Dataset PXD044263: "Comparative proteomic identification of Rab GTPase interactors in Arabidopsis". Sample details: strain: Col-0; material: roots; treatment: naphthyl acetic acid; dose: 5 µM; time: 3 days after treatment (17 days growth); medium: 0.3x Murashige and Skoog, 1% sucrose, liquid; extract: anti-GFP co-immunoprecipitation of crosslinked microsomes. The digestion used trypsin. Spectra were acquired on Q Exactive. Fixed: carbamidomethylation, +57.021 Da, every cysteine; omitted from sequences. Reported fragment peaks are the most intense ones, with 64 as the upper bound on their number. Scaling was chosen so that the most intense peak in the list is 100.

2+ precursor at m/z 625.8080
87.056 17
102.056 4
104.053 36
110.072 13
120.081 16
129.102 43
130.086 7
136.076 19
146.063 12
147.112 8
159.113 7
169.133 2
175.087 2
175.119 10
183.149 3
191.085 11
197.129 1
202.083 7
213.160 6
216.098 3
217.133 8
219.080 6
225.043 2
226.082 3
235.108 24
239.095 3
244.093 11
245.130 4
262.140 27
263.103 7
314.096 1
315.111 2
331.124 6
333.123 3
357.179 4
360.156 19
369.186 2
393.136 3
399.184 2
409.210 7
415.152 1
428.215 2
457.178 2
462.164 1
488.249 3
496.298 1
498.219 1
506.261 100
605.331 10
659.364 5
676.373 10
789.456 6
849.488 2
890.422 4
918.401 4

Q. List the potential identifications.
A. MSNELAVPFDK - 99%

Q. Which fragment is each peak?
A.
| m/z | ion |
|---|---|
| 87.056 | imm N |
| 102.056 | imm E |
| 104.053 | imm M |
| 120.081 | imm F |
| 129.102 | y(1)-H2O |
| 130.086 | y(1)-NH3 |
| 147.112 | y(1) |
| 169.133 | internal VP-CO |
| 191.085 | a(2) |
| 197.129 | internal VP |
| 202.083 | internal SN |
| 216.098 | internal NE-CO |
| 217.133 | internal PF-CO |
| 219.080 | b(2) |
| 226.082 | internal NE-H2O |
| 235.108 | internal FD-CO |
| 244.093 | internal NE |
| 245.130 | internal PF |
| 262.140 | y(2) |
| 263.103 | internal FD |
| 315.111 | b(3)-H2O |
| 331.124 | internal SNE |
| 333.123 | b(3) |
| 357.179 | internal NEL |
| 360.156 | internal PFD |
| 409.210 | y(3) |
| 428.215 | internal NELA |
| 462.164 | b(4) |
| 488.249 | y(4)-H2O |
| 506.261 | y(4) |
| 605.331 | y(5) |
| 676.373 | y(6) |
| 789.456 | y(7) |